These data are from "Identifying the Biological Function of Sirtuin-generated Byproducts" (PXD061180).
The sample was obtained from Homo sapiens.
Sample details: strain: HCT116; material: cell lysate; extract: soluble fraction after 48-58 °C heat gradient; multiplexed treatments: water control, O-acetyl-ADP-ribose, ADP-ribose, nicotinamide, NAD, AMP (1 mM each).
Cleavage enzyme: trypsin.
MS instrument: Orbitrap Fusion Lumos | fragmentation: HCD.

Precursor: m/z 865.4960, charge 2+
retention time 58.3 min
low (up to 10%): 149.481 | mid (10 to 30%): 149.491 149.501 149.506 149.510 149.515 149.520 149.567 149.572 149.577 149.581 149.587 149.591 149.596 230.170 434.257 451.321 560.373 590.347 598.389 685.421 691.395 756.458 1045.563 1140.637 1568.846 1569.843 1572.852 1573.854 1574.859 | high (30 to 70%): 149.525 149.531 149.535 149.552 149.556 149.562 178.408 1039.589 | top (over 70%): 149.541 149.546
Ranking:
1) [TMTpro]-EGVTPWASFK[TMTpro]	confident
Mods: a TMTpro tag on the N-terminus and a TMTpro tag on K10
Formula: C69[13C]14H126N14[15N]4O21
Theoretical neutral mass: 1728.9696 Da
Explained intensity: 19%
Backbone bonds with an ion: 7 of 9
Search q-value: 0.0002
Organism: Homo sapiens
Identified fragments: b1 at 434.26, y1 at 451.32, b3 at 590.35, y2 at 598.39, y3 at 685.42, b4 at 691.40, y4 at 756.46, y6 at 1039.59, b7 at 1045.56, y7 at 1140.64